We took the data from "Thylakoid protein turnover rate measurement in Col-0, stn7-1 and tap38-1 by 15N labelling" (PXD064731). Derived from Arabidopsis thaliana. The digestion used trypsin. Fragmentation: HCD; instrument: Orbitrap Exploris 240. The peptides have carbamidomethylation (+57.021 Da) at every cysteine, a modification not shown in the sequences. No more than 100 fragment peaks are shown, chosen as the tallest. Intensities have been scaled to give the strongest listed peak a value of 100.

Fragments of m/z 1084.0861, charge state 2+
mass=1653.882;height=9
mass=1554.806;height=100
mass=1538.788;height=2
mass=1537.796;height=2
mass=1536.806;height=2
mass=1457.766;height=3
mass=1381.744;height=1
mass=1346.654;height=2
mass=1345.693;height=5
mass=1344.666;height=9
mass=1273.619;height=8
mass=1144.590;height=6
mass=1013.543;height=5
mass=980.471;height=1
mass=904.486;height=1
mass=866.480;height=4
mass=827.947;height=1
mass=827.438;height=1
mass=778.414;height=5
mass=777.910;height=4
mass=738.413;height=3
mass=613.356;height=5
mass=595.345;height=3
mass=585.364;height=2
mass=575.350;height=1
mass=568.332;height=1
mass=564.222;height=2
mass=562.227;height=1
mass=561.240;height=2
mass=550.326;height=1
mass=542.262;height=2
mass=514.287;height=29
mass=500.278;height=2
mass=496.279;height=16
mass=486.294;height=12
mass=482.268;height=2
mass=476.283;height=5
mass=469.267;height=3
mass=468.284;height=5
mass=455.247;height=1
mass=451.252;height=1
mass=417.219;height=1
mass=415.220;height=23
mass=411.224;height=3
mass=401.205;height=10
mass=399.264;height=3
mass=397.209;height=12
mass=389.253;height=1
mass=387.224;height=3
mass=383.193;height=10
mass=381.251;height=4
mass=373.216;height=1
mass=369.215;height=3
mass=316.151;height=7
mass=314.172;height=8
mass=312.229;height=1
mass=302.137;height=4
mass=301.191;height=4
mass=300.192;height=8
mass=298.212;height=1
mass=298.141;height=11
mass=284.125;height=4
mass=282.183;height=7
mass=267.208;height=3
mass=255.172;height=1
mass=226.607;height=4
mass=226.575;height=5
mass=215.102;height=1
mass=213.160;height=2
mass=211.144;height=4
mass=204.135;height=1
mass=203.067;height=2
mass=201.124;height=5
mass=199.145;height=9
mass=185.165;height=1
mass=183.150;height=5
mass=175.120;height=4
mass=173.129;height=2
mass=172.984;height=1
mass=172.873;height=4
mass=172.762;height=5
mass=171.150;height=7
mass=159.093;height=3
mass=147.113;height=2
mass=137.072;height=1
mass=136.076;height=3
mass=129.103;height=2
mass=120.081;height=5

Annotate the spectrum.
1554.806 y_13; 514.287 b_5; 415.220 int VDSL; 496.279 b_5-H2O; 486.294 a_5; 298.141 int DSL-H2O; 383.193 b_4-H2O; 401.205 b_4; 199.145 b_2; 1344.666 y_11; 1653.882 y_14; 1273.619 y_10; 300.192 int SLV; 314.172 b_3; 171.150 a_2; 316.151 int DSL; 282.183 int PLA; 1144.590 y_9; 183.150 int PL-CO; 1013.543 y_8; 613.356 b_6; 476.283 y_4; 120.081 immonium F; 778.414 y_13++ iso1; 201.124 int SL; 175.120 y_1; 302.137 int VDS; 866.480 y_7; 777.910 y_13++; 284.125 int VDS-H2O; 211.144 int PL; 381.251 int VPLA; 1457.766 y_12; 136.076 immonium Y; 411.224 int PLAE; 595.345 b_6-H2O; 738.413 y_6; 203.067 int DS; 585.364 a_6; 173.129 int SL-CO; 1538.788 y_13-NH3 iso1; 1537.796 y_13-NH3; 1536.806 y_13-H2O; 213.160 int LV; 827.947 y_14++ iso1; 575.350 y_5; 389.253 y_3; 215.102 int VD; 185.165 int LV-CO; 827.438 y_14++

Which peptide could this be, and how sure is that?
VVDSLVPLAEMFQYVSTLR, probability 0.99